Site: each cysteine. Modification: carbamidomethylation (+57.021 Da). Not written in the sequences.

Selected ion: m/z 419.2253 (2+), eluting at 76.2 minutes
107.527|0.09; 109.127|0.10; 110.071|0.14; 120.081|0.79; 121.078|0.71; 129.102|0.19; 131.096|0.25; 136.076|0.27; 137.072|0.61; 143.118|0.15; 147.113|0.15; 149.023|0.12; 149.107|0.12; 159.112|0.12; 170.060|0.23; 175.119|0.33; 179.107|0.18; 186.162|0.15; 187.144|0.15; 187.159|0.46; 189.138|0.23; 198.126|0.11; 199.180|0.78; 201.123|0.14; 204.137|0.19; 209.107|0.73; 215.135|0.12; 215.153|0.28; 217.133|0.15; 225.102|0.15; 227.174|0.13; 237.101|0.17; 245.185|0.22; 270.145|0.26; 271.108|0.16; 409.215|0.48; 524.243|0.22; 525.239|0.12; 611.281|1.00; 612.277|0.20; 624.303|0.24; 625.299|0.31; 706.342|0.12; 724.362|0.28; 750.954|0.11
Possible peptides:
1. IISDSFR | good, 95%
Mods: none
Chemical formula: C37H60N10O12
Theoretical neutral mass: 836.4392 Da
Error: -3.8 ppm
Matched intensity: 34%
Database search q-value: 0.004
Observed mass: 836.436 Da
Residues the ladder does not order: S5-F6
Assigned peaks: 611.281 y5, 120.081 imm F, 199.180 a2, 409.215 y3, 175.119 y1, 724.362 y6, 524.243 y4, 227.174 b2, 706.342 y6-H2O

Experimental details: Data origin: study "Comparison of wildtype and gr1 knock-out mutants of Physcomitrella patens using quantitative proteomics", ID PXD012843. Taxon: Physcomitrium patens. Conditions of this sample: material: protonema; treatment: high light; time: 1 h; mixed genotypes: wild type background (plastid roGFP2 sensor line) and gr1 knockout. The digestion used trypsin. The instrument was Q Exactive, and the fragmentation method was HCD.